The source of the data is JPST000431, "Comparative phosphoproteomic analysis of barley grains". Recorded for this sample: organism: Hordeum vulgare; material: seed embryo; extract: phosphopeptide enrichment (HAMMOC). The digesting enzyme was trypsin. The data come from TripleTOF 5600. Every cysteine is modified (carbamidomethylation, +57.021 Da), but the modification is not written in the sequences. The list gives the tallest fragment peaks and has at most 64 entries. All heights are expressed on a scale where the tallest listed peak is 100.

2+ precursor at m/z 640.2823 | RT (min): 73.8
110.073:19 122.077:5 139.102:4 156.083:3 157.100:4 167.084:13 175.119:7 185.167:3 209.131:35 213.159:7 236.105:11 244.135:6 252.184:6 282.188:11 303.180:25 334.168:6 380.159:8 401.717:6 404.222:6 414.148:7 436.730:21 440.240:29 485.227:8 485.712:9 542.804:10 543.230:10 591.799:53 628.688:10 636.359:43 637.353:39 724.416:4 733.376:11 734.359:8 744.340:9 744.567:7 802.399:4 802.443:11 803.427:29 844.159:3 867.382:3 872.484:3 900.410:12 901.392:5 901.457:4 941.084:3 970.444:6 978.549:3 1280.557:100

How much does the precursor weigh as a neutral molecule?
M = (m/z − 1.00728) × 2 = 1278.550 Da.

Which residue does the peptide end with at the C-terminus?
R = arginine.

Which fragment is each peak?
{"immonium H": 110.073, "y1": 175.119, "a2": 185.167, "b2": 213.159, "y2": 303.180, "b3": 380.159, "y7-98^2+": 401.717, "y3": 440.240, "y8-98^2+": 485.227, "y5": 636.359, "y7-98": 802.443, "y7": 900.410}

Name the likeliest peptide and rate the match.
LVS(ph)PS(ph)PVHQR
Match confidence: firm
Alternatives: none

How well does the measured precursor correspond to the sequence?
Error in ppm: -1.8 (calculated m/z 640.2834).

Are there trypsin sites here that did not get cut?
It has none.

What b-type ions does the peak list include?
b2 and b3.

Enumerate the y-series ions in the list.
y1, y2, y3, y5 and y7.